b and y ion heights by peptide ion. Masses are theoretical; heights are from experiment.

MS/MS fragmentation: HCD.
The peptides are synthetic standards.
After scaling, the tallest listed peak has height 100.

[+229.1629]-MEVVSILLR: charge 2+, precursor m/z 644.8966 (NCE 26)
175.119   100 = y_1
361.211   35 = b_1
490.253   45 = b_2
589.322   19 = b_3
601.403   16 = y_5
688.390   19 = b_4
700.472   20 = y_6
775.422   19 = b_5
799.540   44 = y_7
888.506   44 = b_6
928.583   44 = y_8
1001.590   60 = b_7
1114.674   60 = b_8

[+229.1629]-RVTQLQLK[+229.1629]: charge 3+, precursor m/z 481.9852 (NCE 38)
193.639   15 = b_1(2+)
243.174   2 = b_2(2+)
293.697   7 = b_3(2+)
357.727   38 = b_4(2+)
376.276   100 = y_1
386.271   8 = b_1
414.269   19 = b_5(2+)
478.298   71 = b_6(2+)
489.360   97 = y_2
534.840   10 = b_7(2+)
586.387   13 = b_3
617.418   44 = y_3
714.446   13 = b_4
730.502   14 = y_4
827.530   9 = b_5
955.589   10 = b_6
1058.677   2 = y_7
1068.673   3 = b_7

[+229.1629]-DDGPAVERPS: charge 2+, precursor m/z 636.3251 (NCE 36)
203.103   37 = y_2
345.197   23 = b_1
359.204   17 = y_3
460.224   100 = b_2
488.246   6 = y_4
517.246   13 = b_3
535.277   75 = b_8(2+)
583.804   11 = b_9(2+)
587.315   4 = y_5
658.352   6 = y_6
685.335   41 = b_5
755.405   5 = y_7
784.404   30 = b_6
812.426   92 = y_8
913.446   21 = b_7
927.453   20 = y_9

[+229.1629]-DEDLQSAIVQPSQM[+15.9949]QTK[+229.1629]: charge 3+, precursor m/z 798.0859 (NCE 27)
376.276   19 = y_1
477.323   12 = y_2
532.784   100 = y_7(2+)
589.267   12 = b_3
596.813   12 = y_8(2+)
605.382   12 = y_3
702.351   12 = b_4
752.417   12 = y_4
830.409   12 = b_5
917.441   6 = b_6
988.478   50 = b_7
1064.561   75 = y_7
1101.562   25 = b_8
1192.619   12 = y_8
1200.631   12 = b_9
1328.690   19 = b_10

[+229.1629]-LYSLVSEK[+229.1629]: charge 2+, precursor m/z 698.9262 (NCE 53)
343.254   100 = b_1
376.276   30 = y_1
505.318   11 = y_2
506.318   49 = b_2
592.350   16 = y_3
593.350   53 = b_3
691.419   4 = y_4
706.434   9 = b_4
805.502   3 = b_5

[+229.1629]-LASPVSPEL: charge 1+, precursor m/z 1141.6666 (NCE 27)
343.254   13 = b_1
358.197   16 = y_3
414.291   26 = b_2
445.229   10 = y_4
501.323   66 = b_3
598.376   1 = b_4
641.350   25 = y_6
697.445   54 = b_5
728.383   10 = y_7
784.477   100 = b_6
799.420   3 = y_8
1010.572   19 = b_8

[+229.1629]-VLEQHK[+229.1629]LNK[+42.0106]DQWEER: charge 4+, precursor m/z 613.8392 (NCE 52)
175.119   65 = y_1
304.162   44 = y_2
329.239   100 = b_1
398.585   4 = b_6(3+)
418.745   5 = b_5(2+)
433.204   10 = y_3
442.323   57 = b_2
571.365   64 = b_3
597.374   2 = b_6(2+)
619.283   6 = y_4
699.424   29 = b_4
747.342   9 = y_5
836.483   3 = b_5
853.504   4 = b_10(2+)
862.369   3 = y_6
1032.474   1 = y_7